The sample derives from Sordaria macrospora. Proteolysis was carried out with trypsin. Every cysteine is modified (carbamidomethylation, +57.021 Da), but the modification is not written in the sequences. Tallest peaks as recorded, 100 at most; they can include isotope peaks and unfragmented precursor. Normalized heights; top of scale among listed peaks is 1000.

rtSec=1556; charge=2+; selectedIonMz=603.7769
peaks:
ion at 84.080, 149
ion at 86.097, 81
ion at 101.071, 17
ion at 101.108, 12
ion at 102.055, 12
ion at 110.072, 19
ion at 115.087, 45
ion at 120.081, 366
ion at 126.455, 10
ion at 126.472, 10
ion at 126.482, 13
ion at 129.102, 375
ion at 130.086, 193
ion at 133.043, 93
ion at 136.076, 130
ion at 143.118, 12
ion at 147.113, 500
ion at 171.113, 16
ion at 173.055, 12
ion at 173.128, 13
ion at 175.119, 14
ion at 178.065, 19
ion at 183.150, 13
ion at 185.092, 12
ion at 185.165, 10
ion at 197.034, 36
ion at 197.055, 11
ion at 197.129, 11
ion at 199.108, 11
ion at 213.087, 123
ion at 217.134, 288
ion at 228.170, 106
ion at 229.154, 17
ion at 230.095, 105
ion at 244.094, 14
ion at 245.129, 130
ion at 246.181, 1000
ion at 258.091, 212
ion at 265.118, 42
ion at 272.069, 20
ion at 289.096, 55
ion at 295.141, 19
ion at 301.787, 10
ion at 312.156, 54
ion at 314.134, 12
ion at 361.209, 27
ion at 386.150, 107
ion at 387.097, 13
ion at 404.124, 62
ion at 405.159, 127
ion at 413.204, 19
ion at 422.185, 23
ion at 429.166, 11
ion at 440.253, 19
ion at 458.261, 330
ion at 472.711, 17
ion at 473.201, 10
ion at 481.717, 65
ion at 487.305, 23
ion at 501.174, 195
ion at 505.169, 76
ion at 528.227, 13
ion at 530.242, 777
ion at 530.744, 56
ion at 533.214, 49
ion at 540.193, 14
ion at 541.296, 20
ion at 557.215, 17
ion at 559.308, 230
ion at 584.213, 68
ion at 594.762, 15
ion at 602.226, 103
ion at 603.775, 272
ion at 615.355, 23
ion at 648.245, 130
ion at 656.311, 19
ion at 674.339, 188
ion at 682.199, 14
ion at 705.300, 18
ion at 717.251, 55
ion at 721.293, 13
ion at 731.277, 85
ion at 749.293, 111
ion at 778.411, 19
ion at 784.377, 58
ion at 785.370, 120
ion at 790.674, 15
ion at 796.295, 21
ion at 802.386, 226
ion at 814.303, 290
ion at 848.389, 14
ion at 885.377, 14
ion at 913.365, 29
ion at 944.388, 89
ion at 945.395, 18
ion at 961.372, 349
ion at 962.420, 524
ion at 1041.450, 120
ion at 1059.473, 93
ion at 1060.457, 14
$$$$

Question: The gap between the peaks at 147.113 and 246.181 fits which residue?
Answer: The gap comes to 99.068. The residue that fits is valine (V), residue mass 99.068.

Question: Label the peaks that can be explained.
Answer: 147.113 = y1 +K | 246.181 = y2 +V | 361.209 = y3 +D | 458.261 = y4 +P | 559.308 = y5 +T | 674.339 = y6 +D | 802.386 = y7 +Q | 962.420 = y8 +C | 481.717 = y8++ | 1059.473 = y9 +P | 530.242 = y9++ | 245.129 = b2 +FP | 405.159 = b3 +C | 533.214 = b4 +Q | 648.245 = b5 +D | 749.293 = b6 +T | 961.372 = b8 +PD | 129.102 = y1-H2O | 130.086 = y1-NH3 | 228.170 = y2-H2O | 229.154 = y2-NH3 | 440.253 = y4-H2O | 541.296 = y5-H2O | 784.377 = y7-H2O | 785.370 = y7-NH3 | 472.711 = y8-H2O++ | 473.201 = y8-NH3++ | 731.277 = b6-H2O | 217.134 = a2 | 721.293 = a6 | 603.775 = precursor++ | 171.113 = internal-TP-CO | 185.092 = internal-PD-CO | 199.108 = internal-TP | 213.087 = internal-PD | 230.095 = internal-PC-CO | 244.094 = internal-QD | 258.091 = internal-PC | 289.096 = internal-CQ | 312.156 = internal-PDV | 314.134 = internal-DTP | 386.150 = internal-PCQ | 404.124 = internal-CQD | 413.204 = internal-TPDV | 501.174 = internal-PCQD | 505.169 = internal-CQDT | 602.226 = internal-PCQDT | 84.080 = Imm-K-NH3 | 101.071 = Imm-Q | 101.108 = Imm-K | 120.081 = Imm-F | 133.043 = Imm-C(cam) | 530.744 = y9++ M+1

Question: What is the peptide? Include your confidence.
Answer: FPCQDTPDVK - secure

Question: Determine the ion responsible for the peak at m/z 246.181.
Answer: m/z 246.181 corresponds to y2, i.e. the last 2 residues (VK), charge 1+.